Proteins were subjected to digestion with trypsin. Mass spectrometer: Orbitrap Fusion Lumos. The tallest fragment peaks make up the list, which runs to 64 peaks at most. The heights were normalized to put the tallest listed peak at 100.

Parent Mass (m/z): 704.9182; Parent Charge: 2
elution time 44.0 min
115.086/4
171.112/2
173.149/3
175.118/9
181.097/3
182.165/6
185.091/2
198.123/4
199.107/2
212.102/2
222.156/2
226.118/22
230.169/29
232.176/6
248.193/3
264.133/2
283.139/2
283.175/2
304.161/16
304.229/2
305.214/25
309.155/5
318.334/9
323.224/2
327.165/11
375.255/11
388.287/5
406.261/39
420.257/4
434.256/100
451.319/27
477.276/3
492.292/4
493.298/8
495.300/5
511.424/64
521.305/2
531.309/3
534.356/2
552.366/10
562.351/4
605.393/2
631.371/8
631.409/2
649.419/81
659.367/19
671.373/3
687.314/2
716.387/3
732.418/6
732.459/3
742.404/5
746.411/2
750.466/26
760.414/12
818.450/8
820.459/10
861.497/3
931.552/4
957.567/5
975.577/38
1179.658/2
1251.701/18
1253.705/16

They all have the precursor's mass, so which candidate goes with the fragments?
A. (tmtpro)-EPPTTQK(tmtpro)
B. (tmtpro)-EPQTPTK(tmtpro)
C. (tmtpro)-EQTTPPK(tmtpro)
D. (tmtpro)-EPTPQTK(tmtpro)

Candidate B: (tmtpro)-EPQTPTK(tmtpro). Number of matched b and y ions: 4 for A, 9 for B, 3 for C and 5 for D.

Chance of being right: 0.99
Labelled peaks:
  171.11 int(TP-CO)
  181.10 int(TP-H2O)
  198.12 int(PQ-CO)
  199.11 int(TP)
  226.12 int(PQ)
  305.21 tag ion
  309.16 int(PQT-H2O)
  327.17 int(PQT)
  406.26 a(1)
  434.26 b(1)
  451.32 y(1)
  531.31 b(2)
  534.36 y(2)-H2O
  552.37 y(2)
  631.37 a(3)
  631.41 y(3)-H2O
  649.42 y(3)
  659.37 b(3)
  732.42 a(4)
  732.46 y(4)-H2O
  742.40 b(4)-H2O
  750.47 y(4)
  760.41 b(4)
  861.50 y(5)-NH3
  957.57 y(6)-H2O
  975.58 y(6)